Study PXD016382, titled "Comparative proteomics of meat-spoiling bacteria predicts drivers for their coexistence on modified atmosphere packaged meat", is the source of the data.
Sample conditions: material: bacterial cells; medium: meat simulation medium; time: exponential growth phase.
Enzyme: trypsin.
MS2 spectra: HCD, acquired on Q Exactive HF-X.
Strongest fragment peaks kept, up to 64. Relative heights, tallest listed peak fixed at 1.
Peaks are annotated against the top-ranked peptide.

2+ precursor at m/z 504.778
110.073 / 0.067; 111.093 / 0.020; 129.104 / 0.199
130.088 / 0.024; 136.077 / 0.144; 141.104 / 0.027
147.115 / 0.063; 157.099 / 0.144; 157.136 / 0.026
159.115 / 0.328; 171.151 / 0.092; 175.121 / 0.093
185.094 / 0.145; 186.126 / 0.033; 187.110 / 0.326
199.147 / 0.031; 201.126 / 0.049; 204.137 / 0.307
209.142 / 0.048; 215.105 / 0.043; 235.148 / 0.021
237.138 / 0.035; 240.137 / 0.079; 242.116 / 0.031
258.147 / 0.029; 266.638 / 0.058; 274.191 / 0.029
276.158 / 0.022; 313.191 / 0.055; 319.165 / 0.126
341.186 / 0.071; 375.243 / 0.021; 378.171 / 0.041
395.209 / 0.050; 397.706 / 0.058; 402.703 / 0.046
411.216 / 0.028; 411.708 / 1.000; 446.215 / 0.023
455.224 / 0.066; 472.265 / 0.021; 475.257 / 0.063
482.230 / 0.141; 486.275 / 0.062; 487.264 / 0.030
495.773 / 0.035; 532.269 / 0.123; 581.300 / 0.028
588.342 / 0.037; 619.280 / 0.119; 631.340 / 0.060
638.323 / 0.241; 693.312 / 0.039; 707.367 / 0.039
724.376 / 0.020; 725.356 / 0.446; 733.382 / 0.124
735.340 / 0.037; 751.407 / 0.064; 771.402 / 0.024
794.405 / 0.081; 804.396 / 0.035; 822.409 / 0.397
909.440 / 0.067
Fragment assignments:
y1: 147.12
y2: 204.14
y3: 319.17
y5: 475.26
y6: 588.34
y7: 751.41
b2: 258.15
y1-H2O: 129.10
y1-NH3: 130.09
y2-H2O: 186.13
y2-NH3: 187.11
b2-H2O: 240.14
precursor-H2O(2+): 495.77
immonium Y: 136.08
Match: EKYLGVN[Deamidated]GK, probability 0.99
Cleavages seen: 6 of 8; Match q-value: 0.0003; Observed mass: 1007.541 Da; Order taken from the database: E1-K2, G5-V6